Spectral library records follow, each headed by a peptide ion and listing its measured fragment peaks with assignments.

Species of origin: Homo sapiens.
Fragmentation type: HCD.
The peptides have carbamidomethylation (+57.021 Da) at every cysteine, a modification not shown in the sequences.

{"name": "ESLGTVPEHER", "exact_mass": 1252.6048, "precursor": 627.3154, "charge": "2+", "mz": [110.073, 127.456, 129.103, 136.077, 142.526, 147.115, 173.130, 175.121, 186.125, 199.074, 217.085, 231.120, 255.022, 263.169, 284.012, 294.952, 305.995, 312.159, 315.041, 334.166, 369.183, 392.793, 418.784, 423.684, 441.225, 452.218, 454.977, 470.100, 470.227, 479.971, 496.992, 506.990, 507.978, 509.996, 553.788, 569.296, 570.271, 609.815, 618.315, 650.303, 667.321, 766.393, 867.438, 924.461, 1087.358], "intensity": [2, 1, 4, 2, 1, 2, 2, 4, 2, 11, 10, 2, 3, 2, 12, 3, 4, 8, 3, 4, 3, 2, 2, 2, 5, 19, 5, 2, 4, 3, 11, 3, 9, 3, 2, 5, 3, 4, 9, 4, 100, 16, 8, 33, 3], "assignment": ["H immonium", "", "", "", "", "", "", "y1", "", "b2-H2O", "b2", "", "", "", "", "", "", "b3-H2O", "", "y5^2+", "b4-H2O", "", "", "", "y3", "", "", "", "b5-H2O", "", "", "", "", "", "y10-H2O^2+", "b6-H2O", "y4", "", "prec-H2O^2+", "y5-NH3", "y5", "y6", "y7", "y8", ""]}
Confidence in the match: 99%

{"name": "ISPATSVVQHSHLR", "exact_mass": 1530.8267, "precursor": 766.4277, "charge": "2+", "mz": [110.073, 141.104, 155.082, 169.099, 173.130, 175.121, 201.125, 205.069, 223.157, 230.115, 251.152, 270.148, 284.012, 288.207, 294.953, 295.013, 295.847, 312.184, 332.212, 339.171, 350.222, 357.179, 360.190, 391.198, 425.265, 436.755, 438.239, 509.996, 511.294, 512.300, 532.002, 579.370, 579.460, 582.323, 601.286, 618.334, 639.337, 649.356, 657.366, 657.861, 659.348, 666.367, 676.572, 700.884, 701.376, 709.883, 757.305, 757.425, 757.911, 777.418, 825.278, 828.361, 852.067, 853.103, 876.485, 975.561, 1062.590, 1085.463, 1163.630, 1331.724, 1332.744, 1468.806, 1542.841], "intensity": [3, 4, 2, 9, 2, 12, 4, 2, 2, 2, 5, 10, 3, 3, 3, 3, 2, 2, 2, 4, 3, 3, 3, 8, 4, 2, 3, 37, 2, 16, 3, 3, 3, 13, 3, 4, 11, 23, 14, 14, 4, 100, 3, 3, 3, 28, 4, 5, 4, 18, 3, 4, 3, 3, 26, 10, 21, 3, 16, 9, 4, 3, 3], "assignment": ["H immonium", "int. PA-CO", "", "int. PA", "a2", "y1", "b2", "", "int. HL-CO", "", "int. HL", "int. PAT", "", "y2", "", "", "", "", "", "", "", "int. SPAT", "", "", "y3", "", "", "", "", "y4", "", "", "", "y10^2+", "", "", "", "y5", "y12-H2O^2+", "y12-NH3^2+", "", "y12^2+", "", "y13-H2O^2+", "y13-NH3^2+", "y13^2+", "", "prec-H2O^2+", "prec-NH3^2+", "y6", "", "", "", "", "y7", "y8", "y9", "", "y10", "y12", "", "", ""]}
Confidence in the match: 99%

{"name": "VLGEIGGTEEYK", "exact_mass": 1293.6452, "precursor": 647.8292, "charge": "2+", "mz": [101.071, 102.055, 110.072, 119.082, 120.081, 129.102, 130.086, 136.076, 147.113, 173.129, 175.119, 185.165, 187.072, 195.077, 200.140, 201.123, 212.104, 213.087, 213.160, 215.139, 229.118, 230.114, 244.129, 258.110, 262.140, 267.108, 270.181, 300.155, 310.175, 362.183, 375.223, 380.193, 393.178, 399.223, 446.260, 461.247, 526.790, 545.329, 589.306, 598.818, 619.281, 630.342, 637.290, 637.821, 638.328, 638.847, 667.344, 678.352, 726.329, 732.364, 738.379, 750.375, 783.352, 786.476, 831.436, 849.453, 896.434, 901.441, 915.513, 920.486, 1052.571, 1064.506, 1082.499, 1195.558], "intensity": [12, 9, 51, 36, 15, 40, 25, 29, 59, 9, 16, 100, 11, 16, 10, 11, 11, 10, 49, 23, 10, 63, 9, 13, 57, 9, 18, 25, 12, 19, 13, 31, 11, 18, 24, 15, 85, 9, 23, 12, 10, 11, 10, 10, 11, 55, 18, 10, 18, 10, 28, 18, 69, 11, 9, 13, 34, 35, 32, 12, 11, 51, 88, 11], "assignment": ["", "E immonium", "", "", "", "y1-H2O", "y1-NH3", "Y immonium", "y1", "", "", "a2", "", "", "", "", "", "", "b2", "", "", "", "", "", "", "", "b3", "int. LGE", "y2", "", "", "", "", "b4", "", "", "", "", "", "", "", "", "", "", "", "", "", "", "y6", "", "", "", "y7", "", "", "", "y8", "", "", "", "", "", "y10", ""]}
Confidence in the match: 99%